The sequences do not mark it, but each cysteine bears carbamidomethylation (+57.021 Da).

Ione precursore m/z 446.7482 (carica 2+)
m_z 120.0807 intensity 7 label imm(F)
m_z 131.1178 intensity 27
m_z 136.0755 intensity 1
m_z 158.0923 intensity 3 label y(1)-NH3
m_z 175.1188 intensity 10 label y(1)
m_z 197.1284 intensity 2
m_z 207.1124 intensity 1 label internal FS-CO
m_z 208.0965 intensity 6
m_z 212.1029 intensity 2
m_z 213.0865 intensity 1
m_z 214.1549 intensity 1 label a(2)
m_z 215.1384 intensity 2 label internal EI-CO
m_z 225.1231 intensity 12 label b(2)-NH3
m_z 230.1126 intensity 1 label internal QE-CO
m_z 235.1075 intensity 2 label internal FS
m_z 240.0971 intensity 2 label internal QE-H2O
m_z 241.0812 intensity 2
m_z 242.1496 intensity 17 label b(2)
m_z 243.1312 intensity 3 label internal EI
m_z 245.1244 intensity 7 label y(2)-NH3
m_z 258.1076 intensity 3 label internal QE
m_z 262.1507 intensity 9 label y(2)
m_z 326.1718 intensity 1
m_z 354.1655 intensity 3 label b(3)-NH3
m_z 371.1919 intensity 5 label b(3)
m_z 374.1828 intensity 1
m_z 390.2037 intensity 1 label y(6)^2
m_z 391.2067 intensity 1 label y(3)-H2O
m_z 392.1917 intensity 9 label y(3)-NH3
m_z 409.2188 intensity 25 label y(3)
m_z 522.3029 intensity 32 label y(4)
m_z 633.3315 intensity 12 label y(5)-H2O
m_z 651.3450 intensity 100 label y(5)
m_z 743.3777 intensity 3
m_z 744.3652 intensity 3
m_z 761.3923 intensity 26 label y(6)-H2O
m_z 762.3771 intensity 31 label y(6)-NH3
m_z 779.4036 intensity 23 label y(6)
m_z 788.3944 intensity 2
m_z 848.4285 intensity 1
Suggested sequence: LQEIFSR
Confidence: tentative, 45%
Could also be: IQELFSR - tentative, 45%; LQELFSR - speculative, 10%
Mass alone cannot separate the I and L versions.
Precursor neutral mass: 891.482 Da

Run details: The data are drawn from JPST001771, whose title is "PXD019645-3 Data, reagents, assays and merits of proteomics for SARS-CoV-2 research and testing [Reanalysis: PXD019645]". Experimental condition: material: cells. Digested with trypsin. The spectra were recorded on Orbitrap Fusion Lumos.